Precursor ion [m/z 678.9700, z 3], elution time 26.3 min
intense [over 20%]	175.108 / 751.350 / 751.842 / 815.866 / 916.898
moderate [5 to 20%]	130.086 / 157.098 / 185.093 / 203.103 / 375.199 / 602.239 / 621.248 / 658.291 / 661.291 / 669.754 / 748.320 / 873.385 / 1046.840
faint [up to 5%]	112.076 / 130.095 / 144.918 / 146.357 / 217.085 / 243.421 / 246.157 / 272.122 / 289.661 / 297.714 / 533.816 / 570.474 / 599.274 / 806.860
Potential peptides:
1. TTSDEPERIEESGNDEAR: 90%
PTMs: none | Formula: C79H127N25O38 | Monoisotopic mass: 2033.8774 Da | Precursor error: +5.3 ppm | Share of listed intensity explained: 67% | Organism: Homo sapiens
What each peak is: 175.108 -> a2, 185.093 -> b2-18, 203.103 -> b2, 246.157 -> y2, 272.122 -> b3-18, 375.199 -> y3, 661.291 -> y6, 748.320 -> y7, 751.350 -> y13^2+, 806.860 -> y14-18^2+, 815.866 -> y14^2+, 873.385 -> y15^2+, 916.898 -> y16^2+

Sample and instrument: The specimen is from Homo sapiens. Spectra were acquired by HCD fragmentation.